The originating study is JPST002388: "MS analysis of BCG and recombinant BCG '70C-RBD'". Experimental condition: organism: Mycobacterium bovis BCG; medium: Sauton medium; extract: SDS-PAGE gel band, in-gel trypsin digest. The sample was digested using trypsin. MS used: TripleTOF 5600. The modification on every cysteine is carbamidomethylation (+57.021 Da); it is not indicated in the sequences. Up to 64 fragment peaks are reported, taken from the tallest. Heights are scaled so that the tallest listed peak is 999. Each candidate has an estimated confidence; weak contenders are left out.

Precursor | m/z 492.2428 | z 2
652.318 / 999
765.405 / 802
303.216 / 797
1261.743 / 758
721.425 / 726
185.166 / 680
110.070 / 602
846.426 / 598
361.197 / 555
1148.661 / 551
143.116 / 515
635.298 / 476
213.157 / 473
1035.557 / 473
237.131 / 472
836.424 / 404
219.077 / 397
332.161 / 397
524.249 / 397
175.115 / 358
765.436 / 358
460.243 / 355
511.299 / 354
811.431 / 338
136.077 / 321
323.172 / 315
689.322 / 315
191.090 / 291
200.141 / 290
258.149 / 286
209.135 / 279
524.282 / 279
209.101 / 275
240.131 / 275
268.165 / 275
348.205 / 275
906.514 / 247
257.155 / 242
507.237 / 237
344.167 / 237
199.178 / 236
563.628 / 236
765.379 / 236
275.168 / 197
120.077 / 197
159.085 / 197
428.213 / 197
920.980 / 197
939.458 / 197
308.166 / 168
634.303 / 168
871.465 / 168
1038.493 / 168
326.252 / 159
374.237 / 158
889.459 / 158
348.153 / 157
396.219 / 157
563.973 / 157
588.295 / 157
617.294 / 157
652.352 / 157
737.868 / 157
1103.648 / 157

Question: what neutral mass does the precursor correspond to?
982.471 Da, i.e. (m/z − 1.00728) × 2.

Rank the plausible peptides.
M(+15.99)ALQYWR 0.85

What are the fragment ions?
361.197 is y2, 652.318 is y4, 765.405 is y5, 219.077 is b2, 332.161 is b3, 344.167 is y2-17, 507.237 is y3-17, 634.303 is y4-18, 635.298 is y4-17, 268.165 is b3-64, 460.243 is p-64^2, 136.077 is imm(Y)

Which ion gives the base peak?
It is y4 at m/z 652.318: the last 4 residues (QYWR), charge 1+.